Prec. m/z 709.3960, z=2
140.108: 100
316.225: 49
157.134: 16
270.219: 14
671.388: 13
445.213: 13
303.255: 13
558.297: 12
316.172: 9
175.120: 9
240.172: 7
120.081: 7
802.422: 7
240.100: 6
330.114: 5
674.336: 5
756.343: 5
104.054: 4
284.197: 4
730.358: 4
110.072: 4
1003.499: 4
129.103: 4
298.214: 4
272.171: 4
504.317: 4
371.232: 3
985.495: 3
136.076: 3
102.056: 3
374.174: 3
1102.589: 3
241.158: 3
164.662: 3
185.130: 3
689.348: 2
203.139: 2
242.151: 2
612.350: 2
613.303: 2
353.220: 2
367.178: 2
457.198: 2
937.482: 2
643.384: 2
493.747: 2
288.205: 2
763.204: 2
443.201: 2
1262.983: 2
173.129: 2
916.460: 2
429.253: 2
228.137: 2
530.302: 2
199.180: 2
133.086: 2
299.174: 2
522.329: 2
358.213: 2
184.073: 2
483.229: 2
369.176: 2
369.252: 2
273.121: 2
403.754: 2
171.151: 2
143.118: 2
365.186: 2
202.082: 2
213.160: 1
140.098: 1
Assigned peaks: 316.225 = y2 +K[+56.0262]I; 316.172 = b2 +K[+56.0262]M; 445.213 = b3 +E; 558.297 = b4 +L; 671.388 = b5 +L; 802.422 = b6 +M; 916.460 = b7 +N; 1003.499 = b8 +S; 298.214 = y2-H2O; 985.495 = b8-H2O; 493.747 = b8-NH3^2+; 157.134 = a1; 530.302 = a4; 643.384 = a5; 353.220 = SVK[+56.0262]-H2O internal; 371.232 = SVK[+56.0262] internal; 374.174 = MEL internal; 102.056 = immonium E; 104.054 = immonium M
Peptide call: K[+56.0262]MELLMNSVK[+56.0262]I
Confidence: 75%
Also possible: [+56.0262]-KMELLMNSVK[+56.0262]I (confidence 15%)
The peaks do not settle the modification site.
Protein's organism: Homo sapiens | Precursor neutral mass: 1416.777 Da

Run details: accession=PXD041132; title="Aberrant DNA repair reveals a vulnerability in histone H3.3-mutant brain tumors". Biological source: Homo sapiens. Conditions of this sample: strain: U2OS; material: cells (histone gel bands from total extract). The digestion used trypsin. The peptide ions were fragmented by HCD; the mass spectrometer was Q Exactive HF.